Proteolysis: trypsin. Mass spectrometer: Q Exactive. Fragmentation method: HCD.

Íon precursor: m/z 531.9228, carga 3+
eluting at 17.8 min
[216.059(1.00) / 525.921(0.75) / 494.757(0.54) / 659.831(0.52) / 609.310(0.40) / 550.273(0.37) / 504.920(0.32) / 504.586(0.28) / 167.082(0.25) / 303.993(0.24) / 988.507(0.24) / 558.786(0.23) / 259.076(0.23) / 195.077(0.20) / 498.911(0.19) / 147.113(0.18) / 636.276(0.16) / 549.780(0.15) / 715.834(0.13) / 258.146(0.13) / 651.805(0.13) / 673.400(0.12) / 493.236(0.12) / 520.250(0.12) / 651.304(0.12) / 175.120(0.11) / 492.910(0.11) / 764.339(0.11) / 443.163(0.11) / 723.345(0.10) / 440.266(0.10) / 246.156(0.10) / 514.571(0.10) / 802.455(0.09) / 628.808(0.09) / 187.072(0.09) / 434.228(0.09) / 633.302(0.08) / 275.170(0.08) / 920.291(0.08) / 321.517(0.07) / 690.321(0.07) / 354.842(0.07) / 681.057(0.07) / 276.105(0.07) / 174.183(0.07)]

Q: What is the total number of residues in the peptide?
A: It has 13 residues.

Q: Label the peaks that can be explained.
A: 525.92 parent-18^3; 494.76 y8^2; 659.83 y11^2; 609.31 y10^2; 550.27 y9-17^2; 988.51 y8; 558.79 y9^2; 259.08 b2-17; 147.11 y1; 549.78 y9-18^2; 258.15 y2-17; 673.40 y5; 187.07 internal GE; 275.17 y2; 276.11 b2

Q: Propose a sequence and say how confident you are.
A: QM(+15.99)TTQGEELREQK
How sure: secure, 99%

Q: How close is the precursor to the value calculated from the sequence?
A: Calculated m/z 531.9228 implies an error of +0.1 ppm.

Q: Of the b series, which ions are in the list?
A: b2.